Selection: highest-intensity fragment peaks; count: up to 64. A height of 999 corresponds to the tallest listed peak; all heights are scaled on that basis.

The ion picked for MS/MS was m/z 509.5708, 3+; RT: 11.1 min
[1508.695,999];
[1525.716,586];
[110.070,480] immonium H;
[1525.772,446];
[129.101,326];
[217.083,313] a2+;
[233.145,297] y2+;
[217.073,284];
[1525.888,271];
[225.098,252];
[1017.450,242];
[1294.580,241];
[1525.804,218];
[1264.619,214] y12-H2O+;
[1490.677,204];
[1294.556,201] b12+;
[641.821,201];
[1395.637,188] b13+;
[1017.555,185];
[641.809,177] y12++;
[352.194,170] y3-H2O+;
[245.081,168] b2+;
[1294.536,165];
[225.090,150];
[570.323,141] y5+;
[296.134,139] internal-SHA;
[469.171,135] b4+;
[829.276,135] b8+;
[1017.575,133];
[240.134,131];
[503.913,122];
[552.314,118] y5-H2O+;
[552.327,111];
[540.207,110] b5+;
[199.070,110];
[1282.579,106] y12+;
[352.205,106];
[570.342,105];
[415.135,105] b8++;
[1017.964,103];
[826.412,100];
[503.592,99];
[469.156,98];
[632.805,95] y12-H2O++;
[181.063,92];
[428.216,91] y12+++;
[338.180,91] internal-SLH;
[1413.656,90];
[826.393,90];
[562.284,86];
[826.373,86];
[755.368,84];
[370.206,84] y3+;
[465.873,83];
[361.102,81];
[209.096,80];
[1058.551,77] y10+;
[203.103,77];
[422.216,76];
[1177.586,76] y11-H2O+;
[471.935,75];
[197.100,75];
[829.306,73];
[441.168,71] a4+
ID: DESHAGCEKSLHTL [very high]
Modifications: none; Chemical formula: C62H99N19O24S; Monoisotopic mass: 1525.6831 Da; Precursor mass error: +4.9 ppm; Share of listed intensity explained: 35%; Backbone bonds with an ion: 8 of 13; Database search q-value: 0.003; Protein match: Albumin (ALB, P02769); Neutral mass: 1525.691 Da; Order not fixed by the main ion series: D1-E2, S3-H4, G6-E8, S10-L11

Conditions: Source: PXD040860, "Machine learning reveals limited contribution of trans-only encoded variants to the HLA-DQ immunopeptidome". The origin of the sample is Homo sapiens. The workflow contained no protease digestion step. The instrument used was TripleTOF 5600.